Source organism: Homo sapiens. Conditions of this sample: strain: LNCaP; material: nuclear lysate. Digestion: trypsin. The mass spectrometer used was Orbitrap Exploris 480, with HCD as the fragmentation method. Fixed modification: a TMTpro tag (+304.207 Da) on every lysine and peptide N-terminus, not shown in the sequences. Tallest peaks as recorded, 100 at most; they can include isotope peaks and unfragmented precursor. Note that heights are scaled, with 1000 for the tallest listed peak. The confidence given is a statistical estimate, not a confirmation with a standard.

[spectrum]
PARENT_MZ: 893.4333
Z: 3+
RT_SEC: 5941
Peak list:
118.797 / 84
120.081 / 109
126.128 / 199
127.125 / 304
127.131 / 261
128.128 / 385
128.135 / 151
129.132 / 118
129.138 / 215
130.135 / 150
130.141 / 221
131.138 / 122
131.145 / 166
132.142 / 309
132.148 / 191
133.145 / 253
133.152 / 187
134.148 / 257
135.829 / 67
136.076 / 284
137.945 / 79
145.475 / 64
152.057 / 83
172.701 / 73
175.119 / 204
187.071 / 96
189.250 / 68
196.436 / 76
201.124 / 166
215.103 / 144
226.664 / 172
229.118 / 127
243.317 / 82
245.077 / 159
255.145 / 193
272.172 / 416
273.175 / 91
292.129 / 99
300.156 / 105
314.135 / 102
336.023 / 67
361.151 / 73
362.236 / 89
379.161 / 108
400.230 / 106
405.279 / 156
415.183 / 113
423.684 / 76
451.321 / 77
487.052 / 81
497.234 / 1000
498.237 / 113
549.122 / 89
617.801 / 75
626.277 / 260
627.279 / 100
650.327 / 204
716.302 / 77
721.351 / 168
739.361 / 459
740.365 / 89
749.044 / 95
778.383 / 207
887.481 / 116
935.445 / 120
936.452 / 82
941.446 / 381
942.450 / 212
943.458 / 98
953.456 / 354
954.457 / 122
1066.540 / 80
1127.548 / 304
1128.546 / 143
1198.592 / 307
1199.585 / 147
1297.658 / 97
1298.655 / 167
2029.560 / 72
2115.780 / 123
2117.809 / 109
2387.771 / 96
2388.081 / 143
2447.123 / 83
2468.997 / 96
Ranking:
1. GC[Dioxidation]ELVDLADEVASVYQSYQPR, highly likely, 90%
PTMs: dioxidation on C2 | Chemical formula: C109[13C]7H181N27[15N]2O41S | Calculated monoisotopic mass: 2677.2866 Da | Error: -3.2 ppm | Taxon: Homo sapiens | Measured neutral mass: 2677.278 Da | Residues whose order the peaks leave open: V5-D6, A8-E10, S13-V14, S17-Y18
Labelled peaks:
m/z 126.128: tag reporter
m/z 127.125: tag reporter
m/z 127.131: tag reporter
m/z 128.128: tag reporter
m/z 128.135: tag reporter
m/z 129.132: tag reporter
m/z 129.138: tag reporter
m/z 130.135: tag reporter
m/z 130.141: tag reporter
m/z 131.138: tag reporter
m/z 131.145: tag reporter
m/z 132.142: tag reporter
m/z 132.148: tag reporter
m/z 133.145: tag reporter
m/z 133.152: tag reporter
m/z 134.148: tag reporter
m/z 136.076: immonium Y
m/z 175.119: y1
m/z 187.071: int AD
m/z 201.124: int DL-CO
m/z 215.103: int VD
m/z 229.118: int DL
m/z 245.077: int DE
m/z 255.145: y2-NH3
m/z 272.172: y2
m/z 273.175: y2 13C
m/z 292.129: int YQ
m/z 300.156: int DLA
m/z 361.151: int YQS-H2O
m/z 362.236: b1
m/z 379.161: int YQS
m/z 400.230: y3
m/z 415.183: int DLAD
m/z 497.234: b2
m/z 498.237: b2 13C
m/z 626.277: b3
m/z 627.279: b3 13C
m/z 650.327: y5
m/z 721.351: b4-H2O
m/z 739.361: b4
m/z 740.365: b4 13C
m/z 778.383: y6
m/z 935.445: b6-H2O
m/z 936.452: b6-H2O 13C
m/z 941.446: y7
m/z 942.450: y7 13C
m/z 943.458: y7 13C2
m/z 953.456: b6
m/z 954.457: b6 13C
m/z 1066.540: b7
m/z 1127.548: y9
m/z 1128.546: y9 13C
m/z 1198.592: y10
m/z 1199.585: y10 13C
m/z 1297.658: y11